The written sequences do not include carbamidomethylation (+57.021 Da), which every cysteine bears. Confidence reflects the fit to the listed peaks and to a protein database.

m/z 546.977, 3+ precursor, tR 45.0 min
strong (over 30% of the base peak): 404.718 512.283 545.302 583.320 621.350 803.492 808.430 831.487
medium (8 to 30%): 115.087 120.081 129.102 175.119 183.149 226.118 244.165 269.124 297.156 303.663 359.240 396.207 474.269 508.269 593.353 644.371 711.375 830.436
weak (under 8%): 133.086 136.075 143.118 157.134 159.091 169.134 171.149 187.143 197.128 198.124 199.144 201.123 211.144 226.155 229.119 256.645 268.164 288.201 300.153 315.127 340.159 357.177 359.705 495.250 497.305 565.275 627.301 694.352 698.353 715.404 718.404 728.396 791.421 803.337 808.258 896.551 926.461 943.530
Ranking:
1. RFFGIPLPQAPGNPK	99%
PTMs: none
Elemental formula: C78H119N21O18
Monoisotopic mass: 1637.9042 Da
Intensity explained: 71%
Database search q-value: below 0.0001
Interpreted peaks: 621.35 = b5 | 808.43 = y8 | 803.49 = a7 | 512.28 = y5 | 831.49 = b7 | 404.72 = y8(2+) | 583.32 = y6 | 226.12 = internal-PQ | 593.35 = a5 | 508.27 = b4 | 129.10 = y1-H2O | 120.08 = F immonium | 297.16 = internal-PQA | 711.38 = y7 | 244.17 = y2 | 183.15 = internal-IP-CO | 396.21 = y8-NH3(2+) | 269.12 = internal-PGN | 694.35 = y7-NH3 | 565.28 = internal-PQAPGN | 198.12 = internal-PQ-CO | 359.71 = b6(2+) | 718.40 = b6 | 226.16 = y2-H2O | 340.16 = internal-APGN | 211.14 = internal-IP | 268.16 = internal-GIP | 256.65 = y5(2+)
Another precursor seems to contribute: VVGQNEAIDAVADAIR (3+, m/z 547.62): 175.12 = y1 | 199.14 = b2 | 288.20 = y2 | 359.24 = y3 | 474.27 = y4 | 545.30 = y5 | 644.37 = y6 | 830.44 = y8 | 926.46 = b9

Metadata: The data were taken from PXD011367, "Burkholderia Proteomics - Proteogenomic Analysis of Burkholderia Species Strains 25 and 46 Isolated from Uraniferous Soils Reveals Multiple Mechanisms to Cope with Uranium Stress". Species sampled: Burkholderia sp. H5.7(2011). Sample conditions: strain: SRS-46; genome: SAMN08567954; material: cells; treatment: uranyl nitrate; dose: 1000 µM uranium; time: 1 day; medium: 4 M medium with 0.04% yeast extract. enzyme=trypsin. The spectra were recorded on Q Exactive.